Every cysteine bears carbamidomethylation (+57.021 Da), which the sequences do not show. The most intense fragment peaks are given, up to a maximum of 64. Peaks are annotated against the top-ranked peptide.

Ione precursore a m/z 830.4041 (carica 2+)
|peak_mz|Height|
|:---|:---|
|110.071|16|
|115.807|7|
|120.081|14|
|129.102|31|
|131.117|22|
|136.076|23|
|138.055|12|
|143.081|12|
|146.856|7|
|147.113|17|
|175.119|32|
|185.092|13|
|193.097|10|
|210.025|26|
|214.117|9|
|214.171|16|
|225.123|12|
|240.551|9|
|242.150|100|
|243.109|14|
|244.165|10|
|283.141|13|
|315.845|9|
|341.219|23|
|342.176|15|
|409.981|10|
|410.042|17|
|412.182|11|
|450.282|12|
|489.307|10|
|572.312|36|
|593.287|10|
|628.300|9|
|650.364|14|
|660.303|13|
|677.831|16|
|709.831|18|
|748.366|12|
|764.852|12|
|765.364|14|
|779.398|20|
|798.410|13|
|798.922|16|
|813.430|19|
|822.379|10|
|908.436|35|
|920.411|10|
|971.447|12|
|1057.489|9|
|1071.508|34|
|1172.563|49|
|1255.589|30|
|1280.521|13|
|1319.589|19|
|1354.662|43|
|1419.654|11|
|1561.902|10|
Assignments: y1 +R (175.119), y3 +KF (450.282), y5 +AE (650.364), y6 +E (779.398), y7 +E (908.436), y8 +Y (1071.508), y9 +T (1172.563), y10 +M(+15.99) (1319.589), y10^2 (660.303), y11^2 +V (709.831), b2 +IQ (242.150), b3 +V (341.219), y10-CH4SO (1255.589), y10-CH4SO^2 (628.300), y11-CH4SO (1354.662), y11-CH4SO^2 (677.831), y12-H2O^2 (764.852), y12-NH3^2 (765.364), b2-NH3 (225.123), precursor-CH4SO^2 (798.410), imm(F) (120.081), imm(Y) (136.076)
Ranking:
  IQVM(+15.99)TYEEAEKFR - 99%
Formula: C73H114N18O24S
Mass error: -2.3 ppm
Intensity explained: 54%
Backbone bonds with an ion: 9 of 12
Precursor neutral mass: 1658.794 Da
Order taken from the database: I1-Q2, A9-E10, K11-F12

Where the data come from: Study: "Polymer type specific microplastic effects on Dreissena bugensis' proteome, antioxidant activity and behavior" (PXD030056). organism=Dreissena rostriformis bugensis. Conditions of this sample: material: digestive gland. Digestion enzyme: trypsin. For these measurements the instrument was Q Exactive HF-X.